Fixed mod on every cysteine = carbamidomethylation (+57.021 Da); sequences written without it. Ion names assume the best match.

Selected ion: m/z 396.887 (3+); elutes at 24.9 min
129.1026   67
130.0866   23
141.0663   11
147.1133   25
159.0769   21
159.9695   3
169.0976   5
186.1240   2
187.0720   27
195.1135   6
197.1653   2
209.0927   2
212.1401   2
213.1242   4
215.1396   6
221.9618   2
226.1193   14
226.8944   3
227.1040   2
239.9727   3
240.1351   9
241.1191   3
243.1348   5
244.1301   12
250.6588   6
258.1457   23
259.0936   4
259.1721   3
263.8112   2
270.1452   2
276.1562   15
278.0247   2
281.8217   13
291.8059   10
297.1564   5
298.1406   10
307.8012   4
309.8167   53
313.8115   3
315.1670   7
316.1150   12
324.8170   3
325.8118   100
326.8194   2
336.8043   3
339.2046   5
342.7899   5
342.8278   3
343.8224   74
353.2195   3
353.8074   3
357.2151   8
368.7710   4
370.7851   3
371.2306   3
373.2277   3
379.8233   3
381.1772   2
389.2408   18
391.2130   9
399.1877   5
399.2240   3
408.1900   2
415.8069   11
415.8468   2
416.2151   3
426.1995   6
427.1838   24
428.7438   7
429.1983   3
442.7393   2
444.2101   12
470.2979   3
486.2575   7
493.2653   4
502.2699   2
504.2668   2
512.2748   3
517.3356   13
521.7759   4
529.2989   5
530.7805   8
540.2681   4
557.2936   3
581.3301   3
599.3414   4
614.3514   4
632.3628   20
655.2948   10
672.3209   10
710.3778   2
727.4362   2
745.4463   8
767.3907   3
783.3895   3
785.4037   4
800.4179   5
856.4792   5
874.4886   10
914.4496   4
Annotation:
mz,ion
147.1133,y1
276.1562,y2
389.2408,y3
517.3356,y4
259.1721,y4 2+
632.3628,y5
745.4463,y6
373.2277,y6 2+
874.4886,y7
502.2699,y8 2+
530.7805,y9 2+
186.1240,b2
315.1670,b3
444.2101,b4
557.2936,b5
672.3209,b6
800.4179,b7
521.7759,b9 2+
129.1026,y1-H2O
130.0866,y1-NH3
258.1457,y2-H2O
371.2306,y3-H2O
250.6588,y4-NH3 2+
614.3514,y5-H2O
727.4362,y6-H2O
856.4792,y7-H2O
428.7438,y7-H2O 2+
493.2653,y8-H2O 2+
169.0976,b2-NH3
297.1564,b3-H2O
298.1406,b3-NH3
426.1995,b4-H2O
427.1838,b4-NH3
540.2681,b5-NH3
270.1452,b5-H2O 2+
655.2948,b6-NH3
783.3895,b7-NH3
416.2151,a4
529.2989,a5
391.2130,parent-NH3 3+
316.1150,internal GEE
357.2151,internal IDK
429.1983,internal GEEI
470.2979,internal IDKI
486.2575,internal EIDK
Likeliest peptide: KGEEIDKIEK (99%)
Elemental formula: C51H89N13O19; Calculated mass: 1187.6398 Da; Precursor neutral mass: 1187.639 Da; Stretches of unproven order: none

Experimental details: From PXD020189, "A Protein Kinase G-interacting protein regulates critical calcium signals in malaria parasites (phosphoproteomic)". The specimen is from Plasmodium berghei ANKA. Sample details: strain: ANKA. Proteins were proteolysed with trypsin. The data come from Orbitrap Fusion Lumos.